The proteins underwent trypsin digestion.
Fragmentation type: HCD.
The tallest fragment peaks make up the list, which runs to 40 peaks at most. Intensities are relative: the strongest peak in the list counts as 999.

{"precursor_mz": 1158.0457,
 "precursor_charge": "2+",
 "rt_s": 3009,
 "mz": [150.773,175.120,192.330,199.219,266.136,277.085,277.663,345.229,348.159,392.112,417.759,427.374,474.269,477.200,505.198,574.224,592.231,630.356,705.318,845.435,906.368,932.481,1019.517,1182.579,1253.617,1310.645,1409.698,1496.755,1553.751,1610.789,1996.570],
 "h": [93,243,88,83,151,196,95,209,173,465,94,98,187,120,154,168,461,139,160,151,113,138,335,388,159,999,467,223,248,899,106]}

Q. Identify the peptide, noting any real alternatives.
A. SLM(+15.99)EDIGGSVGAYSSSQGVEGIR
Estimated confidence: firm
Other candidates: none close

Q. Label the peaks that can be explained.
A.
175.12  y(1)
277.09  M(+15.99)E internal
345.23  y(3)
348.16  b(3)
392.11  M(+15.99)ED internal
474.27  y(4)
477.20  b(4)
505.20  LM(+15.99)ED internal
574.22  b(5)-18
592.23  b(5)
630.36  y(6)
705.32  b(6)
845.44  y(8)
932.48  y(9)
1019.52  y(10)
1182.58  y(11)
1253.62  y(12)
1310.65  y(13)
1409.70  y(14)
1496.76  y(15)
1553.75  y(16)
1610.79  y(17)